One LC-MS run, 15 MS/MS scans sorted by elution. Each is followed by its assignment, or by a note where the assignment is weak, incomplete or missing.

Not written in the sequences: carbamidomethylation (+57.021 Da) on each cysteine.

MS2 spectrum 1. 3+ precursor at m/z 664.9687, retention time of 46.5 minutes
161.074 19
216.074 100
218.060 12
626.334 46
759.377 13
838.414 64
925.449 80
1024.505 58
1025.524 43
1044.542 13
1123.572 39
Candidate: GMCGSDYVVVSPDHGGVTR
Chance of being right: 90%
Bond coverage: 5 of 18
Protein match: Ribose-phosphate pyrophosphokinase 1 (prs1, Q8DWM2)
Ion assignments:
* 925.449 = y(9)
* 838.414 = y(8)
* 1024.505 = y(10)
* 626.334 = y(6)
* 1123.572 = y(11)
* 161.074 = a(2)
* 218.060 = int CG

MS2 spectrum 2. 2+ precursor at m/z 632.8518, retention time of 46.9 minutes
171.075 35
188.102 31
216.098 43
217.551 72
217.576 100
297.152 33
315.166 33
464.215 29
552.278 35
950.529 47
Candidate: NTVVSVINYQK
Chance of being right: 90%
Bond coverage: 3 of 10
Protein match: Trypsin-like peptidase domain-containing protein (IGS65_007600, A0AAX1K1I7)
Ion assignments:
* 950.529 = y(8)
* 216.098 = b(2)
* 552.278 = y(4)
* 297.152 = b(3)-H2O
* 315.166 = b(3)
* 188.102 = a(2)

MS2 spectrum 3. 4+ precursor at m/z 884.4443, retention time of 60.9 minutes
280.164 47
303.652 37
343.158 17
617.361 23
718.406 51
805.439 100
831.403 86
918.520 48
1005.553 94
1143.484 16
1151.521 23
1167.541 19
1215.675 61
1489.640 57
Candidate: KAQQSSSSQSNNNQPPKFEMTPISLSTAQTVAK
Chance of being right: 60%
Ion assignments:
* 805.439 = y(8)
* 1005.553 = y(10)
* 1215.675 = y(12)
* 1489.640 = b(14)
* 718.406 = y(7)
* 918.520 = y(9)
* 617.361 = y(6)
* 1151.521 = b(21)-H2O++

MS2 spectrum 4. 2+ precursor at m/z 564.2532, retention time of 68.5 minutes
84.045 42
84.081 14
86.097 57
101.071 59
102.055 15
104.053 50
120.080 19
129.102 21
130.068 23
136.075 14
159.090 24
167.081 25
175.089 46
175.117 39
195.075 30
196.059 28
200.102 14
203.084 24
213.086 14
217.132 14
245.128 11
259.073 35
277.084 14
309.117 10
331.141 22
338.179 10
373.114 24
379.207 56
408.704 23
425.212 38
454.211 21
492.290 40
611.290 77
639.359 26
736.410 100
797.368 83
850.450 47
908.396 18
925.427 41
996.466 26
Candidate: MAQWWSYR
Chance of being right: 90%
Bond coverage: 7 of 7
Protein match: DNA gyrase subunit A (gyrA, A0A0D6A8N6)
Ion assignments:
* 797.368 = y(5)
* 611.290 = y(4)
* 101.071 = imm Q
* 104.053 = imm M
* 175.089 = a(2)
* 84.045 = imm Q-NH3
* 925.427 = y(6)
* 175.117 = y(1)
* 425.212 = y(3)
* 996.466 = y(7)
* 203.084 = b(2)
* 159.090 = imm W
* 331.141 = b(3)
* 454.211 = y(6)-H2O++
* 908.396 = y(6)-NH3
* 136.075 = imm Y
* 200.102 = int AQ
* 338.179 = y(2)
Likely interfering peptide: EM[+15.9949]NPFLGFR, 2+, precursor 563.77. Ions: b(2) 277.084, y(3) 379.207, y(4) 492.290, y(5) 639.359, y(6) 736.410, y(7) 850.450

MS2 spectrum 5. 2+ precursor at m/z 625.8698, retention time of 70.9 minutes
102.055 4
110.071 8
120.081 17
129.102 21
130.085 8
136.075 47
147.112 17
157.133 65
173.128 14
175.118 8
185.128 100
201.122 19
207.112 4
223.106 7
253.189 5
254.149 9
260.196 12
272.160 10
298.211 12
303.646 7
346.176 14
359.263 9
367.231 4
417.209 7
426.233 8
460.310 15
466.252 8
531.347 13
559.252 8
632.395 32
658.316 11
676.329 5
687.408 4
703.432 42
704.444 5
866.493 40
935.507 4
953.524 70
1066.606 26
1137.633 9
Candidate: LALSYATATVLK
Chance of being right: 99%
Bond coverage: 10 of 11
Protein match: Arginine--tRNA ligase (argS, Q8DRW2)
Ion assignments:
* 185.128 = b(2)
* 953.524 = y(9)
* 157.133 = a(2)
* 136.075 = imm Y
* 703.432 = y(7)
* 866.493 = y(8)
* 632.395 = y(6)
* 1066.606 = y(10)
* 129.102 = y(1)-H2O
* 201.122 = int LS
* 147.112 = y(1)
* 460.310 = y(4)
* 173.128 = int LS-CO
* 531.347 = y(5)
* 260.196 = y(2)
* 298.211 = b(3)
* 272.160 = int ALS
* 359.263 = y(3)
* 254.149 = int ALS-H2O
* 130.085 = y(1)-NH3
* 935.507 = y(9)-H2O
* 367.231 = b(4)-H2O

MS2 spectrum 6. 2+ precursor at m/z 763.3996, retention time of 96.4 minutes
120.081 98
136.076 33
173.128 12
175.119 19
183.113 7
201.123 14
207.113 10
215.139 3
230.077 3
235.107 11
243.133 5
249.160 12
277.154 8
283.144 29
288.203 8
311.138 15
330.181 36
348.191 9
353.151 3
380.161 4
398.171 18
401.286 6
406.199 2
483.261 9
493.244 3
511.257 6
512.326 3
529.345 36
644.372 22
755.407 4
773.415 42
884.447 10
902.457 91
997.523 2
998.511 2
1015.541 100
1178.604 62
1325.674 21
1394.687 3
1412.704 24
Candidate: ISFYLEEDQLLR
Chance of being right: 99%
Bond coverage: 11 of 11
Protein match: Quaternary amine transport ATP-binding protein (IGS65_007385, A0AAX1K1G4)
Ion assignments:
* 1015.541 = y(8)
* 120.081 = imm F
* 902.457 = y(7)
* 1178.604 = y(9)
* 773.415 = y(6)
* 529.345 = y(4)
* 330.181 = b(3)-H2O
* 136.076 = imm Y
* 283.144 = int FY-CO
* 1412.704 = y(11)
* 644.372 = y(5)
* 1325.674 = y(10)
* 175.119 = y(1)
* 398.171 = int SFY
* 311.138 = int FY
* 201.123 = b(2)
* 249.160 = int YL-CO
* 173.128 = a(2)
* 235.107 = int SF
* 207.113 = int SF-CO
* 884.447 = y(7)-H2O
* 348.191 = b(3)
* 483.261 = a(4)
* 277.154 = int YL
* 288.203 = y(2)
* 183.113 = b(2)-H2O
* 401.286 = y(3)
* 511.257 = b(4)
* 243.133 = int LE
* 380.161 = int SFY-H2O
* 755.407 = y(6)-H2O
* 493.244 = b(4)-H2O
* 1394.687 = y(11)-H2O
* 215.139 = int LE-CO
* 998.511 = y(8)-NH3
* 997.523 = y(8)-H2O
* 406.199 = int YLE

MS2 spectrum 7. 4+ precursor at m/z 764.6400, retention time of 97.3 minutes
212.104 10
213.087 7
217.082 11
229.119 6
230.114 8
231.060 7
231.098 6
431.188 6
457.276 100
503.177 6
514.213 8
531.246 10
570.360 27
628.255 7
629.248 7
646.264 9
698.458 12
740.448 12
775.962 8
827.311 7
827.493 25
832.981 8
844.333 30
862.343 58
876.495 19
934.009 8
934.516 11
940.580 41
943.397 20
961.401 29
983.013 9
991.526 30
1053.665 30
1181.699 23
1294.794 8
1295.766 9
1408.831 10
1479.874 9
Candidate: QTTEADTDVIDDSNAANLQILEKLPNVK
Chance of being right: 99%
Bond coverage: 20 of 27
Protein match: Glucosyltransferase-I (gtfB, P08987)
Ion assignments:
* 457.276 = y(4)
* 862.343 = b(8)
* 940.580 = y(8)
* 991.526 = y(18)++
* 844.333 = b(8)-H2O
* 1053.665 = y(9)
* 961.401 = b(9)
* 570.360 = y(5)
* 827.493 = y(7)
* 1181.699 = y(10)
* 943.397 = b(9)-H2O
* 876.495 = y(16)++
* 698.458 = y(6)
* 740.448 = y(13)++
* 217.082 = int DT
* 934.516 = y(17)++ iso1
* 1408.831 = y(12)
* 531.246 = b(5)
* 212.104 = b(2)-H2O
* 983.013 = y(18)-NH3++
* 646.264 = b(6)
* 1479.874 = y(13)
* 775.962 = y(14)++
* 1294.794 = y(11)
* 934.009 = y(17)++
* 832.981 = y(15)++
* 514.213 = b(5)-NH3
* 230.114 = b(2)
* 629.248 = b(6)-NH3
* 213.087 = b(2)-NH3
* 628.255 = b(6)-H2O
* 231.060 = int DD
* 231.098 = int TE
* 229.119 = int ID

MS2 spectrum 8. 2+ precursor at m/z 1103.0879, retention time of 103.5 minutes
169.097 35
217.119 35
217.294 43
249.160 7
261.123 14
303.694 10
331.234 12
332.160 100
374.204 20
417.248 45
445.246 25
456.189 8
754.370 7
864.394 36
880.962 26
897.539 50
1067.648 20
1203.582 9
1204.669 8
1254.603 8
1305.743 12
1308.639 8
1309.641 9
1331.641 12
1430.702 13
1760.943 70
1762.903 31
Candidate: APYIPGWDTHGLPIEQVLAK
Chance of being right: 90%
Bond coverage: 7 of 19
Protein match: Isoleucine--tRNA ligase (ileS, Q8DVD3)
Ion assignments:
* 332.160 = b(3)
* 1760.943 = y(16)
* 897.539 = y(8)
* 417.248 = a(4)
* 169.097 = b(2)
* 880.962 = y(16)++
* 445.246 = b(4)
* 374.204 = int PYI
* 1067.648 = y(10)
* 261.123 = int PY
* 331.234 = y(3)
* 1305.743 = y(12)
* 1309.641 = b(12) iso1
* 1308.639 = b(12)
* 456.189 = int PGWD

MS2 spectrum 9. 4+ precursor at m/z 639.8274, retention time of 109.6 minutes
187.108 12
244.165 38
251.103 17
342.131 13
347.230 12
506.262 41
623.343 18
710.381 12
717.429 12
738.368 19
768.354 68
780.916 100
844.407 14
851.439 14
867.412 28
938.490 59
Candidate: DYKVFDVEPIRDEVLDFETVK
Chance of being right: 90%
Bond coverage: 8 of 20
Protein match: Formate acetyltransferase (pfl, Q59934)
Ion assignments:
* 780.916 = y(13)++
* 768.354 = b(6)
* 506.262 = b(4)
* 867.412 = b(7)
* 738.368 = y(6)
* 623.343 = y(5)
* 251.103 = a(2)
* 851.439 = y(7)
* 844.407 = b(14)-H2O++
* 710.381 = int PIRDEV
* 347.230 = y(3)

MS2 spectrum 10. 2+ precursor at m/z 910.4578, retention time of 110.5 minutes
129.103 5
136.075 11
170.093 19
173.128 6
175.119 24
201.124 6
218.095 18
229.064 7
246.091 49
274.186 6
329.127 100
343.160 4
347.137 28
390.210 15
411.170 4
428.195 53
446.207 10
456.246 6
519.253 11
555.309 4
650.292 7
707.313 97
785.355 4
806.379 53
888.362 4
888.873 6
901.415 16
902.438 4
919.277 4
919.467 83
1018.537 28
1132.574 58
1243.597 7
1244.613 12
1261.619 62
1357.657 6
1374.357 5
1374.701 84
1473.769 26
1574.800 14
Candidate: NMTVIENVLVGMENTR
Chance of being right: 99%
Bond coverage: 13 of 15
Protein match: ABC transporter ATP-binding protein (IGS65_000435, A0AAX1K376)
Ion assignments:
* 329.127 = b(3)-H2O
* 707.313 = y(6)
* 1374.701 = y(12)
* 919.467 = y(8)
* 1261.619 = y(11)
* 1132.574 = y(10)
* 428.195 = b(4)-H2O
* 806.379 = y(7)
* 246.091 = b(2)
* 1018.537 = y(9)
* 347.137 = b(3)
* 1473.769 = y(13)
* 175.119 = y(1)
* 218.095 = a(2)
* 390.210 = y(3)
* 1574.800 = y(14)
* 519.253 = y(4)
* 446.207 = b(4)
* 650.292 = y(5)
* 229.064 = b(2)-NH3
* 1243.597 = y(11)-H2O
* 456.246 = int VIEN
* 173.128 = int TV-CO
* 201.124 = int TV
* 902.438 = y(8)-NH3
* 785.355 = b(7)-NH3
* 343.160 = int ENV

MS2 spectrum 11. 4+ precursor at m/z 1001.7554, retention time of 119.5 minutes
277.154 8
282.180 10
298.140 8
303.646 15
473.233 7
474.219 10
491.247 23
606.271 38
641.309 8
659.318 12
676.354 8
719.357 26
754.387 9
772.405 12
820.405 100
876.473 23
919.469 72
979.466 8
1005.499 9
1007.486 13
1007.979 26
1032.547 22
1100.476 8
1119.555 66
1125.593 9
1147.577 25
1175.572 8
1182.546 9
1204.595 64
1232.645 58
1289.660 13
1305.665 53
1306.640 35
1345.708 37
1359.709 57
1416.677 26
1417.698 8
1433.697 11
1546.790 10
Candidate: FSGGTYGLVVGHIAPEAQDGGPIAYLQTGDIVTIDQDTK
Chance of being right: 90%
Bond coverage: 14 of 38
Protein match: Dihydroxy-acid dehydratase (ilvD, Q8DRT7)
Ion assignments:
* 820.405 = y(7)
* 919.469 = y(8)
* 1204.595 = y(11)
* 1359.709 = b(14)
* 1305.665 = y(12)
* 606.271 = y(5)
* 719.357 = y(6)
* 1416.677 = y(13)-NH3
* 1147.577 = y(10)
* 491.247 = y(4)
* 1032.547 = y(9)
* 303.646 = y(5)++
* 1007.486 = b(21)++
* 1433.697 = y(13)
* 282.180 = int IAP
* 474.219 = y(4)-NH3
* 1546.790 = y(14)
* 298.140 = int APE
* 1175.572 = b(12)
* 277.154 = int YL
* 473.233 = y(4)-H2O

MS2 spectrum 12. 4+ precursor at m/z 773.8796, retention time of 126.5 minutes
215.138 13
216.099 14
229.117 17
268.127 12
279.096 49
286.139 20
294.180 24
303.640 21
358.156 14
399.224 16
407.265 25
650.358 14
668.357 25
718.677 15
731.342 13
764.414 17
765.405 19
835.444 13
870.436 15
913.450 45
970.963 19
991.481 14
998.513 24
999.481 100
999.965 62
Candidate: TTTLSTVYDLGDSDNNRLQYALEDLFK
Chance of being right: 90%
Bond coverage: 8 of 26
Protein match: Glutamate synthase large subunit (gltB, A0AAX1K0V6)
Ion assignments:
* 999.481 = y(17)++
* 279.096 = int YD
* 913.450 = y(15)++
* 407.265 = y(3)
* 998.513 = y(8)
* 294.180 = y(2)
* 286.139 = b(3)-H2O
* 970.963 = y(16)++
* 229.117 = int DL
* 764.414 = y(6)
* 399.224 = b(4)-H2O
* 358.156 = int LED
* 835.444 = y(7)
* 215.138 = int TL

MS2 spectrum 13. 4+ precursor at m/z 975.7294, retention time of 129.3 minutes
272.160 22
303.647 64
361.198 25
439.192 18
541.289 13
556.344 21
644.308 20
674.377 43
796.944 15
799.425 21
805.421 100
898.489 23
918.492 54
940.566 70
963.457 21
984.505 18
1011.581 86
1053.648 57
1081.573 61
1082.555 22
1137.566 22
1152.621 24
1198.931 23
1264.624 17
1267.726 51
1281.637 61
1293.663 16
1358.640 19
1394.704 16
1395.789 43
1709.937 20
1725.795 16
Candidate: EVGNGQEGGLMIENYNDIKIDDTIEAYIMEEIKR
Chance of being right: 60%
Ion assignments:
* 805.421 = y(6)
* 1081.573 = y(8)
* 1281.637 = y(10)
* 918.492 = y(7)
* 674.377 = y(5)
* 361.198 = y(8)+++
* 1152.621 = y(9)
* 439.192 = b(5)-H2O
* 1264.624 = y(10)-NH3
* 1293.663 = y(21)++
* 541.289 = y(8)++
Likely interfering peptide: KISNIQDVLPLLEEVLK, 2+, precursor 976.08. Ions: b(5) 556.344, b(7) 799.425, y(8) 940.566, b(9) 1011.581, y(9) 1053.648

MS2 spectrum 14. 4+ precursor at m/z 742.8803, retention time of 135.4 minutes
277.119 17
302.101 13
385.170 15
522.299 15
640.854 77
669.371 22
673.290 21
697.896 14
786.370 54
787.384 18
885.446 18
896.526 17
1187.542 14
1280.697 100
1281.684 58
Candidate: KENDWLVDADFELLPTADKVFAYLR
Chance of being right: 90%
Bond coverage: 7 of 24
Protein match: Glucan 1,6-alpha-glucosidase (dexB, Q99040)
Ion assignments:
* 1280.697 = y(11)
* 640.854 = y(11)++
* 786.370 = b(6)
* 669.371 = y(5)
* 673.290 = b(5)
* 885.446 = b(7)
* 277.119 = int FE
* 896.526 = y(7)
* 385.170 = int PTAD
* 522.299 = y(4)

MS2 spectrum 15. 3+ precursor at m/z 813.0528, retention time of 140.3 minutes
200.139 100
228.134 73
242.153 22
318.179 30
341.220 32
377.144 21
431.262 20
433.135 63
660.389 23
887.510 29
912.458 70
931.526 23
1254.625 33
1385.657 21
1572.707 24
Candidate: FNDTFLQWMENVHDWVISR
Chance of being right: 90%
Bond coverage: 5 of 18
Protein match: Valine--tRNA ligase (valS, Q8DSL1)
Ion assignments:
* 912.458 = y(7)
* 1254.625 = y(10)
* 660.389 = y(5)
* 1385.657 = y(11)
* 377.144 = b(3)

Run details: This sample is of Streptococcus mutans serotype C origin. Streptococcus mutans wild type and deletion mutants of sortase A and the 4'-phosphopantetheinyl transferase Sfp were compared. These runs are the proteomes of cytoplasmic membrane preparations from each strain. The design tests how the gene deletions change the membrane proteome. Sample conditions: material: cytoplasmic membrane; medium: Terleckyj defined medium; genotype: srtA deletion. Digestion was done with trypsin. The experiment used Q Exactive HF as its mass spectrometer.